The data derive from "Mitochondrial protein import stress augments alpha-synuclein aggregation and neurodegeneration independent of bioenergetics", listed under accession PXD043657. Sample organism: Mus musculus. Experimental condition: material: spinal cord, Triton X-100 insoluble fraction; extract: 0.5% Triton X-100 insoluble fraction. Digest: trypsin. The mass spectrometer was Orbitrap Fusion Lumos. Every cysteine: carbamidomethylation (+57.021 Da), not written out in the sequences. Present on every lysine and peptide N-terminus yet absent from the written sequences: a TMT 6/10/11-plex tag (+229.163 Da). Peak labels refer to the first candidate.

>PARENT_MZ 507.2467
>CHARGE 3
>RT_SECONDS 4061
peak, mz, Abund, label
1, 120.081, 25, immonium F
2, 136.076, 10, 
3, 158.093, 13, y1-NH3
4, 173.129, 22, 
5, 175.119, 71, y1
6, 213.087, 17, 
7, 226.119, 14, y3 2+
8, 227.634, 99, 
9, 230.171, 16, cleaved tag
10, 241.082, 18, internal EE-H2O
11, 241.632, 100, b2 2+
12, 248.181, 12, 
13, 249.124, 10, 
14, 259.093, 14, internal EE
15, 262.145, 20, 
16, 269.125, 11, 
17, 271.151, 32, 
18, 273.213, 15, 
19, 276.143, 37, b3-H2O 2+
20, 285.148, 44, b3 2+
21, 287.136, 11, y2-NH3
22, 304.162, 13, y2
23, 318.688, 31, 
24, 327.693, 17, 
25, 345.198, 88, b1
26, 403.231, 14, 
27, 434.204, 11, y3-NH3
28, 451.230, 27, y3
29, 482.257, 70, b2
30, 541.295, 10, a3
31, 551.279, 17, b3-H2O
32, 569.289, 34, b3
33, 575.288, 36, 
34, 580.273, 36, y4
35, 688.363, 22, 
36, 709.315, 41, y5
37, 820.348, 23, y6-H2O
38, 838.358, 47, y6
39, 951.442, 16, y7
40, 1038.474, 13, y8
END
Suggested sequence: N[Deamidated]HSLEEEFER
Confidence: 0.99
Mods: deamidation on N1; Precursor mass error: +1.9 ppm; Explained intensity: 69%; Cleavages seen: 9 of 9; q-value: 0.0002; From protein: PEX5-related protein (Pex5l, Q8C437); Position in protein: 200-209; Precursor neutral mass: 1518.718 Da